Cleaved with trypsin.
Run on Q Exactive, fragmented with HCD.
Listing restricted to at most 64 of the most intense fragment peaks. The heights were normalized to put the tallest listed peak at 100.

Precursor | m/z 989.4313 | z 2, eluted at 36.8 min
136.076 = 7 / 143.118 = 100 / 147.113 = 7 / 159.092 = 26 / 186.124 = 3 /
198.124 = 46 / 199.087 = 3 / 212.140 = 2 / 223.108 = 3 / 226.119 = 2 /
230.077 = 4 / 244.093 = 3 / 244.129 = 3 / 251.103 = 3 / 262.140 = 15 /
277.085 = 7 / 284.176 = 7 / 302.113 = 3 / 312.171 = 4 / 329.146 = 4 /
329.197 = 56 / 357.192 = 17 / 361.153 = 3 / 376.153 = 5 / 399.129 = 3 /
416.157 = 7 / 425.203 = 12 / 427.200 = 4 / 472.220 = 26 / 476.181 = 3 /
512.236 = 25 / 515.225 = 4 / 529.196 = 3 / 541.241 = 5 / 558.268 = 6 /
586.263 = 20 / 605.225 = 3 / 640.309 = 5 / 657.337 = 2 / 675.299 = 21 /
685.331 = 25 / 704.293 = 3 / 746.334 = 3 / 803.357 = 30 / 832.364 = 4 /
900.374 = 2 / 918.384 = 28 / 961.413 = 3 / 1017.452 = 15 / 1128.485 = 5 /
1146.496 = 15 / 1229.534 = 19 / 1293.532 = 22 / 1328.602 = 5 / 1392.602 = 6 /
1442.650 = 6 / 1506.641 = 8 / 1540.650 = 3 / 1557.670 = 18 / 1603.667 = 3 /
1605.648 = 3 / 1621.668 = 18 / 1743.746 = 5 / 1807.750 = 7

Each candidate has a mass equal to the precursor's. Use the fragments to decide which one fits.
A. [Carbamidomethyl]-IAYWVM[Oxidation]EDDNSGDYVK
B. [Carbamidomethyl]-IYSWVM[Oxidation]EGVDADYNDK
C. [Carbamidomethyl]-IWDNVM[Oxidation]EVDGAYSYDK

The peptide is [Carbamidomethyl]-IWDNVM[Oxidation]EVDGAYSYDK (C). b and y ions with a match: 2 for A, 4 for B and 21 for C.

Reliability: very likely, 85%
Peaks accounted for: 147.113 = y1; 262.140 = y2; 425.203 = y3; 512.236 = y4; 675.299 = y5; 746.334 = y6; 803.357 = y7; 918.384 = y8; 1017.452 = y9; 1146.496 = y10; 1293.532 = y11; 1392.602 = y12; 1506.641 = y13; 1621.668 = y14; 1807.750 = y15; 357.192 = b2; 472.220 = b3; 586.263 = b4; 685.331 = b5; 832.364 = b6; 961.413 = b7; 244.129 = y2-H2O; 900.374 = y8-H2O; 1128.485 = y10-H2O; 1229.534 = y11-CH4SO; 1328.602 = y12-CH4SO; 1442.650 = y13-CH4SO; 1557.670 = y14-CH4SO; 1603.667 = y14-H2O; 1743.746 = y15-CH4SO; 143.118 = a1; 329.197 = a2; 558.268 = a4; 657.337 = a5; 223.108 = internal-YS-CO; 230.077 = internal-DN; 244.093 = internal-DGA; 251.103 = internal-YS; 277.085 = internal-M[Oxidation]E; 302.113 = internal-WD; 329.146 = internal-DNV; 361.153 = internal-NVM[Oxidation]; 376.153 = internal-VM[Oxidation]E; 416.157 = internal-WDN; 476.181 = internal-DNVM[Oxidation]; 515.225 = internal-WDNV; 529.196 = internal-YSYD; 136.076 = imm(Y); 159.092 = imm(W)